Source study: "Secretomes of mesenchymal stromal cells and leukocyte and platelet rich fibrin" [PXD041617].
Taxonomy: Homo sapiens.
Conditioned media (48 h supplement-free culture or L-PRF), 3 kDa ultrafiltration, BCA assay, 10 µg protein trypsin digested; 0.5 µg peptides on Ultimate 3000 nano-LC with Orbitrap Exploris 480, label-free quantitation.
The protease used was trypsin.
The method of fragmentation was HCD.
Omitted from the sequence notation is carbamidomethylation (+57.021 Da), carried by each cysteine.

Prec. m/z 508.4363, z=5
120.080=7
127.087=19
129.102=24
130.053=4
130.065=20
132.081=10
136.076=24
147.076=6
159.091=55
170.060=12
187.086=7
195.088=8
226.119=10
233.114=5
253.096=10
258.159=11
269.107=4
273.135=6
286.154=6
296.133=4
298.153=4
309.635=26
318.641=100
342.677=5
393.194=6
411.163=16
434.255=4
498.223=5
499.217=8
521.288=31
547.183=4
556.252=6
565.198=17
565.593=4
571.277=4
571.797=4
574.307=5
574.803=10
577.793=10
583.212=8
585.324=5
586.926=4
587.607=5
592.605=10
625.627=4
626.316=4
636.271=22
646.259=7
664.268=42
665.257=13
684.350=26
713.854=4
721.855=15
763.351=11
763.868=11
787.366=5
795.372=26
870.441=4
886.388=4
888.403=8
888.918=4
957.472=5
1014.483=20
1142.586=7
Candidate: HGTDD(-18.01)GVVWM(+15.99)NWKGSWYSMRK (favoured); alternatively HGTD(-18.01)DGVVWM(+15.99)NWKGSWYSMRK (outside chance)
Too few site-determining ions to place the modification firmly.
Ion assignments, taking the likeliest candidate: 434.255 -> y3, 521.288 -> y4, 684.350 -> y5, 342.677 -> y5^2, 870.441 -> y6, 957.472 -> y7, 1014.483 -> y8, 1142.586 -> y9, 571.797 -> y9^2, 721.855 -> y11^2, 795.372 -> y12^2, 888.403 -> y13^2, 592.605 -> y13^3, 625.627 -> y14^3, 195.088 -> b2, 296.133 -> b3, 411.163 -> b4, 565.198 -> b6, 664.268 -> b7, 763.351 -> b8, 129.102 -> y1-H2O, 547.183 -> b6-H2O, 646.259 -> b7-H2O, 636.271 -> a7, 258.159 -> internal VW-CO, 286.154 -> internal VW, 136.076 -> immonium Y, 159.091 -> immonium W